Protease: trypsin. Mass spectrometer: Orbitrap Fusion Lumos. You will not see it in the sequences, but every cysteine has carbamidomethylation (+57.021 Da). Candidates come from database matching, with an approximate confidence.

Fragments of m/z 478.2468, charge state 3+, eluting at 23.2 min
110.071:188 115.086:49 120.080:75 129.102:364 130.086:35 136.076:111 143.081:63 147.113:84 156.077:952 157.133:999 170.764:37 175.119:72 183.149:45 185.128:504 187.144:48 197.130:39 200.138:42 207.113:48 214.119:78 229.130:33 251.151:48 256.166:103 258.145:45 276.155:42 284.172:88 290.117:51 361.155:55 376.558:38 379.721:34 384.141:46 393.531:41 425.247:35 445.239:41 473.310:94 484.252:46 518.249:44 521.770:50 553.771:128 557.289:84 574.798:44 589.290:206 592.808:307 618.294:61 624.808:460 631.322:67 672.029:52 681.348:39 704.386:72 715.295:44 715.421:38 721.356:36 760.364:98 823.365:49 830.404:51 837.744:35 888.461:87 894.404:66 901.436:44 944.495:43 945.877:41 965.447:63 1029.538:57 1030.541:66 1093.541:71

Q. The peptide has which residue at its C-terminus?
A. H, histidine.

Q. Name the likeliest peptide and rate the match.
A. ALAAAM(ox)KEFEAKH (prob. 99%)

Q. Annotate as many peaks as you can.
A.
m/z 110.07: immonium H
m/z 115.09: internal AA-CO
m/z 120.08: immonium F
m/z 143.08: internal AA
m/z 156.08: y1
m/z 157.13: a2
m/z 185.13: b2
m/z 200.14: internal AK
m/z 214.12: internal AAA
m/z 256.17: b3
m/z 258.15: internal KE
m/z 284.17: y2
m/z 290.12: internal AAM(ox)
m/z 361.16: internal AAAM(ox)
m/z 484.25: y4
m/z 518.25: y8^2
m/z 521.77: y9-CH4SO^2
m/z 553.77: y9^2
m/z 557.29: y10-CH4SO^2
m/z 589.29: y10^2
m/z 592.81: y11-CH4SO^2
m/z 624.81: y11^2
m/z 631.32: y5
m/z 681.35: y12^2
m/z 760.36: y6
m/z 888.46: y7

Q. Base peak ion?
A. The ion a2 accounts for m/z 157.133: the first 2 residues (AL), charge 1+, minus CO.